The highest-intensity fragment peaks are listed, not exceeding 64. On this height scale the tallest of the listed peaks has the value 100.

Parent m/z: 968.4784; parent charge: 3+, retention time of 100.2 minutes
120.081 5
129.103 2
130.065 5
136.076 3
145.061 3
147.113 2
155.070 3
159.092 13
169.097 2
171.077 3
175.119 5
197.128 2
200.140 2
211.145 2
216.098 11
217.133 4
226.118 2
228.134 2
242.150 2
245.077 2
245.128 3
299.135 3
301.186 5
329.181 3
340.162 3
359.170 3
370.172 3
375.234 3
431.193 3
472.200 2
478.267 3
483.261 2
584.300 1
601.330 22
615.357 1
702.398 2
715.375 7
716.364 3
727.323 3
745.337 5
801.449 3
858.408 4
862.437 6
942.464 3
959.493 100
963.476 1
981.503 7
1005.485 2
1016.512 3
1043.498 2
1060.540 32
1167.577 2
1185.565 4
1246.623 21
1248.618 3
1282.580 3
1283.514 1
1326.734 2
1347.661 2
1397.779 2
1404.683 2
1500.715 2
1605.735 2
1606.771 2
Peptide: SGAITADELQQALSNGTWTPFNPETVR, 99%
PTMs: none
Chemical formula: C126H195N35O44
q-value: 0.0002
Source protein: Programmed cell death protein 6 isoform X1 (408672, A0A7M7KY49)
Location: 25-51
Taxon: Apis mellifera
Labelled peaks:
- Imm-F, 120.081
- b2, 145.061
- Imm-W, 159.092
- y1, 175.119
- b3, 216.098
- internal PF-28, 217.133
- internal LQ, 242.150
- internal DE, 245.077
- internal PF, 245.128
- a4, 301.186
- b4, 329.181
- internal PFN, 359.170
- y3, 375.234
- b6-18, 483.261
- y5-17, 584.300
- y5, 601.330
- y6, 715.375
- b8-18, 727.323
- b8, 745.337
- b9, 858.408
- y7, 862.437
- y8-17, 942.464
- y8, 959.493
- y9-17, 1043.498
- y9, 1060.540
- b12-18, 1167.577
- b12, 1185.565
- y10, 1246.623
- y11, 1347.661
- y12, 1404.683
- y13-18, 1500.715
- y14, 1605.735

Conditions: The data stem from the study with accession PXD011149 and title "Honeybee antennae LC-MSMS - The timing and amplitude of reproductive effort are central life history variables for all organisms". The sample under study is from Apis mellifera. The study asks why honey bees selected for royal jelly production raise far more queens, focusing on sensory differences in nurse bees. Antennal proteomes of nurse bees from unselected Italian bees and royal jelly bees (3 colonies each) were compared by label-free quantification. Digestion enzyme: trypsin. Acquisition was done on Q Exactive.